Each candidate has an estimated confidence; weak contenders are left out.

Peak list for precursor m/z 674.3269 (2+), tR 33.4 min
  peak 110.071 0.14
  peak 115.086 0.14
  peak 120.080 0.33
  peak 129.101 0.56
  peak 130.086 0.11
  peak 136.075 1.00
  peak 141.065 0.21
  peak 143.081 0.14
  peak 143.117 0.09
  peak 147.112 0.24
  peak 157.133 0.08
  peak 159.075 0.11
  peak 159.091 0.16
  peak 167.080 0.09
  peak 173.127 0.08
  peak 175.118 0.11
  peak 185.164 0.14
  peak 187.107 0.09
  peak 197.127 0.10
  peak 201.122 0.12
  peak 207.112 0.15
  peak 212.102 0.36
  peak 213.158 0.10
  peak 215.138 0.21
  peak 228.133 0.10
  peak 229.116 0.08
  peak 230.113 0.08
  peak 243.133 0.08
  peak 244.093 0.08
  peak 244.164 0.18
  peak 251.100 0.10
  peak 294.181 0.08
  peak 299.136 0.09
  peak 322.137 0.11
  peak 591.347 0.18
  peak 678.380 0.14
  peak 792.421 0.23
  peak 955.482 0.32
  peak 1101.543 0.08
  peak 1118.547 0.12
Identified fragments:
y1 +K 147.11
y2 +F 294.18
y5 +PSL 591.35
y6 +S 678.38
y7 +N 792.42
y8 +Y 955.48
y9 +Y 1118.55
b2 +GT 159.08
b3 +A 230.11
y1-H2O 129.10
y1-NH3 130.09
b2-H2O 141.07
b3-H2O 212.10
int. SL-CO 173.13
int. SL 201.12
int. NSP 299.14
imm. F 120.08
imm. Y 136.08
What it could be:
* GTAYYNSPSLFK - 0.90
Modified residues: none | Molecular formula: C63H90N14O19 | Calculated monoisotopic mass: 1346.6507 Da | Precursor mass error: -8.5 ppm | Intensity explained: 63% | Bond coverage: 8 of 11 | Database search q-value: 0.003 | Observed mass: 1346.639 Da | Peptide ends: one end was not made by the enzyme | Residues whose order the peaks leave open: G1-T2, P8-L10

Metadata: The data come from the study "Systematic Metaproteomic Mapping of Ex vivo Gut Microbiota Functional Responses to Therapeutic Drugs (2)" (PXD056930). Conditions of this sample: organism: human gut metagenome; material: feces (ex vivo cultured gut microbiota). The digest was prepared with trypsin. Data were collected with HCD fragmentation on Orbitrap Exploris 480.